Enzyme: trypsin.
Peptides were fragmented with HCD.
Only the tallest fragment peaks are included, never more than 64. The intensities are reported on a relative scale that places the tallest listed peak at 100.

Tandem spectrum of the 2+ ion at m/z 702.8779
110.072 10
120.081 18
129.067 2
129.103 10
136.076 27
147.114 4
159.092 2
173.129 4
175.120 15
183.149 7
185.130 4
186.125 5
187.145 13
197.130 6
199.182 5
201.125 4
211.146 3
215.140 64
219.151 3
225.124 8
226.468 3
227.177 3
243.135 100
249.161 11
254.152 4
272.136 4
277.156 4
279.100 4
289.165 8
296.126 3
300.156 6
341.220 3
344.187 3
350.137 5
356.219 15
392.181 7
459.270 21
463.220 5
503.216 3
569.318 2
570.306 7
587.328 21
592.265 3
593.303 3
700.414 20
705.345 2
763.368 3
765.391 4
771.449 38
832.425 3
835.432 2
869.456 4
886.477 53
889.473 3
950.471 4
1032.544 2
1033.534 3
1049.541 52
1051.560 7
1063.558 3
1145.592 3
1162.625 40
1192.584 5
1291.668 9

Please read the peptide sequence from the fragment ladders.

The neutral mass of the precursor (m/z 702.8779, 2+) is 1403.741 Da.

Here is the y series, read from the C-terminus and starting from water plus a proton (19.018):
y1 175.120: +156.102 = R
y2 289.165: +114.045 = N
y4 459.270: +170.105 = tentatively A + V, or G + L/I, order unknown
y5 587.328: +128.058 = Q
y6 700.414: +113.086 = L/I
y7 771.449: +71.035 = A
y8 886.477: +115.028 = D
y9 1049.541: +163.064 = Y
y10 1162.625: +113.084 = L/I
y11 1291.668: +129.043 = E
MH+ exceeds the last y ion by 113.08, corresponding to L/I

b ions, from the N-terminus, starting at a proton (1.007):
b2 243.135: +242.128 = tentatively E + L/I, or K + N, order unknown
b3 356.219: +113.084 = L/I
b 705.345: +349.126 = tentatively W + Y, order unknown

These steps get as far as LELYDALQ<170.105>NR, leaving the gaps open. L is written for L/I.

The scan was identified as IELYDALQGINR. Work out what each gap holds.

Gap 170.105 -> GI (170.106)
The peptide's calculated mass is 1403.741 Da.

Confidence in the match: 0.99
Peak annotations:
  175.120 y1
  289.165 y2
  459.270 y4
  587.328 y5
  700.414 y6
  771.449 y7
  886.477 y8
  1049.541 y9
  1162.625 y10
  1291.668 y11
  243.135 b2
  356.219 b3
  705.345 b6
  272.136 y2-NH3
  570.306 y5-NH3
  869.456 y8-NH3
  1145.592 y10-NH3
  225.124 b2-H2O
  215.140 a2
  185.130 internal AL
  249.161 internal LY-CO
  277.156 internal LY
  279.100 internal YD
  300.156 internal DAL
  350.137 internal YDA
  392.181 internal LYD
  463.220 internal LYDA
  136.076 Imm-Y